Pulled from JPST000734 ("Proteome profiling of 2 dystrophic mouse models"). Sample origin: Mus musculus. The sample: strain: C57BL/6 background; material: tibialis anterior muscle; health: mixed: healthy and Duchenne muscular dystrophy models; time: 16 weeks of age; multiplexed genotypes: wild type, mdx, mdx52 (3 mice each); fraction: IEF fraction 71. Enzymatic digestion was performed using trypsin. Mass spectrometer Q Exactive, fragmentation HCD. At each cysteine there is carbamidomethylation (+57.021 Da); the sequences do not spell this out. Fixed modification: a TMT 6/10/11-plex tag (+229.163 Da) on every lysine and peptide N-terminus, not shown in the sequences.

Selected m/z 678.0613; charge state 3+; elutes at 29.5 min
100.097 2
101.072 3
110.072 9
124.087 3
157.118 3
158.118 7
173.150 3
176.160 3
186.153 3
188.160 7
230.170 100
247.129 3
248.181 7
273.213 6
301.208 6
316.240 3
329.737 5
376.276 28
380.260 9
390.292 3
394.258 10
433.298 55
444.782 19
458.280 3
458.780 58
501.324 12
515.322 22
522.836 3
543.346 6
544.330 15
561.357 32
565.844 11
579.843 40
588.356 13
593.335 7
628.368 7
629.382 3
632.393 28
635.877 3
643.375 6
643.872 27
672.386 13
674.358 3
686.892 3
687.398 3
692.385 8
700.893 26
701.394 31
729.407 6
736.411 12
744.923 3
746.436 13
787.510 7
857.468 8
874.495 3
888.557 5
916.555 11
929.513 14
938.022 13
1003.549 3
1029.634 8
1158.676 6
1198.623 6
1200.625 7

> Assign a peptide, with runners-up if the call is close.
* AKEELEQNAQGK (99%)

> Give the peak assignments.
376.276 y1 +K; 433.298 y2 +G; 561.357 y3 +Q; 632.393 y4 +A; 746.436 y5 +N; 874.495 y6 +Q; 301.208 b1 +A; 329.737 b2++ +K; 787.510 b3 +E; 394.258 b3++; 916.555 b4 +E; 458.780 b4++; 1029.634 b5 +L; 515.322 b5++; 1158.676 b6 +E; 579.843 b6++; 643.872 b7++ +Q; 700.893 b8++ +N; 736.411 b9++ +A; 543.346 y3-H2O; 544.330 y3-NH3; 729.407 y5-NH3; 857.468 y6-NH3; 692.385 b8-NH3++; 273.213 a1; 888.557 a4; 672.386 precursor-NH3+++; 101.072 Q immonium; 230.170 cleaved tag; 701.394 b8++ 13C

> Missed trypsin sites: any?
Count: 1. Location: after K2.

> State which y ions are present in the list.
y1, y2, y3, y4, y5 and y6.

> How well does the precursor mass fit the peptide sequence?
m/z calculated: 678.0596. Resulting error: +2.5 ppm.